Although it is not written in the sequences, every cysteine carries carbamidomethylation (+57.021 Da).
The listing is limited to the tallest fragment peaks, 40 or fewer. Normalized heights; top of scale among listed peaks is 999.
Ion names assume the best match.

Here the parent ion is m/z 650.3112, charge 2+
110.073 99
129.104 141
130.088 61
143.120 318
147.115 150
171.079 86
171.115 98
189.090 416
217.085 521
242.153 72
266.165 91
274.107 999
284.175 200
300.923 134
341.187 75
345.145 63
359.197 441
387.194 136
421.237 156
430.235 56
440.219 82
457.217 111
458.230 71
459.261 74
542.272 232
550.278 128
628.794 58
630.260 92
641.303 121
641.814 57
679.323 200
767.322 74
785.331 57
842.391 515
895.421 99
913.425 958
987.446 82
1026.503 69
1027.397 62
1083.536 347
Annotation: y1 at 147.12, y2 at 284.18, y3 at 421.24, y4 at 550.28, y5 at 679.32, y6 at 842.39, y7 at 913.43, y7++ at 457.22, y8 at 1026.50, y9 at 1083.54, y9++ at 542.27, b2 at 217.09, b3 at 274.11, b4 at 387.19, b5 at 458.23, y1-H2O at 129.10, y1-NH3 at 130.09, y2-H2O at 266.17, y7-H2O at 895.42, b5-H2O at 440.22, a2 at 189.09, a4 at 359.20, a5 at 430.24, precursor-H2O++ at 641.30, internal GI-CO at 143.12, internal GI at 171.12, internal GIA at 242.15, immonium H at 110.07
Peptide call: SEGIAYEEHHK
Chance of being right: 0.99
Molecular formula: C56H82N16O20 | Precursor mass error: +14.4 ppm | Bond coverage: 9 of 10 | Termini: one end was not made by the enzyme | Residues whose order the peaks leave open: S1-E2

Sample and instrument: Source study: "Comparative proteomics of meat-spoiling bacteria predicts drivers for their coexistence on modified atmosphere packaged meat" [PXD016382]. Experimental condition: material: bacterial cells; medium: meat simulation medium; time: exponential growth phase. Proteins were cut into peptides with trypsin. Mass spectrometer: Q Exactive HF-X. Fragmentation method: HCD.